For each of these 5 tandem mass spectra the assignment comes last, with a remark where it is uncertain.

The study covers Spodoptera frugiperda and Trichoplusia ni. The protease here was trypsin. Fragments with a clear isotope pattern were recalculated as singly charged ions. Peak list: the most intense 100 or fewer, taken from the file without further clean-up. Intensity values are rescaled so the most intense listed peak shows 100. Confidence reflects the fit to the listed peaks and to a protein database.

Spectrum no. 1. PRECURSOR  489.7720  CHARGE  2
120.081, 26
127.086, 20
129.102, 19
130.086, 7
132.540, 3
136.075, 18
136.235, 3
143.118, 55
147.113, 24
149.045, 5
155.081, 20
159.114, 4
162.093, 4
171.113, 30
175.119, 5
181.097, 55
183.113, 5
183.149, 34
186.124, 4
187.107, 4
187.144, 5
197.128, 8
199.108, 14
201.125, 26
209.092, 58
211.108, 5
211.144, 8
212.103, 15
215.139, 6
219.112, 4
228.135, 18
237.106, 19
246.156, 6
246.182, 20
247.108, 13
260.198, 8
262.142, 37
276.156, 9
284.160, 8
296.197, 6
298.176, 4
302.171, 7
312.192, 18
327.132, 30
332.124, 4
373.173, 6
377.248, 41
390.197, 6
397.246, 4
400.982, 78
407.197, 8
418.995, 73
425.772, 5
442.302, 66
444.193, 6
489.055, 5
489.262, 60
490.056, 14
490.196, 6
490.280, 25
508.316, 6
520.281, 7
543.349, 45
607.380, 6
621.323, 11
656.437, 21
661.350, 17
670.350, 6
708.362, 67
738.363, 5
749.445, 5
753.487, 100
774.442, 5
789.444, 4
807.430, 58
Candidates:
1. GLVSTLMEK isolated at M+1 - 0.99
Measured neutral mass: 977.529 Da (M+1 peak); Residues the ladder does not order: G1-L2, S4-T5
Labelled peaks: 147.113: y1 | 276.156: y2 | 407.197: y3 | 520.281: y4 | 708.362: y6 | 807.430: y7 | 171.113: b2 | 129.102: y1-H2O | 130.086: y1-NH3 | 143.118: a2 | 284.160: internal STL-H2O | 302.171: internal STL

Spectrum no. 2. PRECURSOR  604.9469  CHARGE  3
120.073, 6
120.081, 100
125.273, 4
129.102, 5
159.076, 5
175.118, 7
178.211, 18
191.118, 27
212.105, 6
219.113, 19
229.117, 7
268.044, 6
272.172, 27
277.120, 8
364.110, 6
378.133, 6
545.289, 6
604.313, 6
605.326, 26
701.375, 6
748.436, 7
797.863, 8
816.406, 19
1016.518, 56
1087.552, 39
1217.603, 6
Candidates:
1. FADDFEASLDDWKPR isolated at M+1 - 0.99
Measured neutral mass: 1811.819 Da (M+1 peak); Residues the ladder does not order: F1-A2, D3-E6, S8-L9, D11-K13
Labelled peaks: 175.118: y1 | 272.172: y2 | 701.375: y5 | 816.406: y6 | 1016.518: y8 | 1087.552: y9 | 219.113: b2 | 191.118: a2 | 159.076: internal AS | 229.117: internal LD | 277.120: internal FE | 378.133: internal DDF | 120.081: imm F

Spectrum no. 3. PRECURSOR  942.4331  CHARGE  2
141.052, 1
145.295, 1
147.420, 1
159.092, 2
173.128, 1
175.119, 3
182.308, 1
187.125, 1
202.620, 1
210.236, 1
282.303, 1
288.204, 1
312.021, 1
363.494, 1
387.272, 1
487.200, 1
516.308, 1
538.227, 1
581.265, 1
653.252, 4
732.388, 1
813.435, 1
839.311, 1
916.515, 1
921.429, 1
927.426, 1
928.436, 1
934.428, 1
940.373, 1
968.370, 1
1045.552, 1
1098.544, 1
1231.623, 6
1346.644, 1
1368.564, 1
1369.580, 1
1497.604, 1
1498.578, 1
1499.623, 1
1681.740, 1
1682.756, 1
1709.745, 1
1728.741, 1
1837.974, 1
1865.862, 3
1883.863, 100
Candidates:
1. SIWEDGEEALSEEVLR, carrying a sodium ion in place of a proton (+21.982 Da) at an undetermined site - 0.40
Measured neutral mass: 1882.852 Da
Labelled peaks: 175.119: y1 | 288.204: y2 | 387.272: y3 | 516.308: y4 | 732.388: y6 | 916.515: y8 | 1045.552: y9 | 1231.623: y11 | 1346.644: y12 | 538.227: b4 | 653.252: b5 | 839.311: b7 | 968.370: b8 | 1368.564: b12 | 1497.604: b13 | 1709.745: b15 | 173.128: a2 | 940.373: a8 | 1883.863: precursor | 159.092: imm W

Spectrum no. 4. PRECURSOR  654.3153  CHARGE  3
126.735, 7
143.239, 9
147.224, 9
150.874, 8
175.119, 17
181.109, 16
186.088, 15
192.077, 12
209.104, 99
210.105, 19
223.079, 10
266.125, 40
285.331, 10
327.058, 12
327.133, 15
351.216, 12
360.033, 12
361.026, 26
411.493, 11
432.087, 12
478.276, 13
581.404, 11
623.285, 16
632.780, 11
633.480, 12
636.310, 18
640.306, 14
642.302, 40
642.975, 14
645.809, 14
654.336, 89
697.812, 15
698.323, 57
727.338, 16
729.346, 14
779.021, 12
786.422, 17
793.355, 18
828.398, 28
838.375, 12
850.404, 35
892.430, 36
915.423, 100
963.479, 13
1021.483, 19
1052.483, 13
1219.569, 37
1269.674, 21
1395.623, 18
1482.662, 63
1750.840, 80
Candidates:
1. AHGLVSPGSTHSTSSGFSSR isolated at M+2 - 0.99
Protein match: Uncharacterized protein LOC113494126 isoform X1 (LOC113494126, A0A7E5VIJ3); Protein's organism: Trichoplusia ni; Measured neutral mass: 1959.924 Da (M+2 peak); Residues the ladder does not order: A1-H2, L4-V5, P7-T10, S15-S19
Labelled peaks: 175.119: y1 | 640.306: y6 | 727.338: y7 | 828.398: y8 | 915.423: y9 | 1052.483: y10 | 697.812: y14++ | 1750.840: y18 | 209.104: b2 | 266.125: b3 | 478.276: b5 | 623.285: y6-NH3 | 181.109: a2 | 210.105: b2 isotope

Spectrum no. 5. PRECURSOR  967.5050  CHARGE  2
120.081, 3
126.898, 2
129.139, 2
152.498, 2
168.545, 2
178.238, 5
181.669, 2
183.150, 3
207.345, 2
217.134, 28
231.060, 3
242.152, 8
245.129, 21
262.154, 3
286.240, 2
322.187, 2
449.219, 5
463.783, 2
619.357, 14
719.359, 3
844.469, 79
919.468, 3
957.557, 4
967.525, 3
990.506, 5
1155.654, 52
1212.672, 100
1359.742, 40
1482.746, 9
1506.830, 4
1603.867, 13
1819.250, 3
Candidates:
1. DDVPFFGPTLPQPSIFR isolated at M+1 - 0.90
Protein match: Rap1 GTPase-activating protein 1 isoform X1 (LOC113492131, A0A7E5VAG1); Protein's organism: Trichoplusia ni; Measured neutral mass: 1932.995 Da (M+1 peak); Residues the ladder does not order: P8-T9, P11-Q12, P13-I15, F16-R17
Labelled peaks: 322.187: y2 | 619.357: y5 | 844.469: y7 | 957.557: y8 | 1155.654: y10 | 1212.672: y11 | 1359.742: y12 | 1506.830: y13 | 1603.867: y14 | 231.060: b2 | 217.134: internal PF-CO | 245.129: internal PF | 449.219: internal PFFG | 120.081: imm F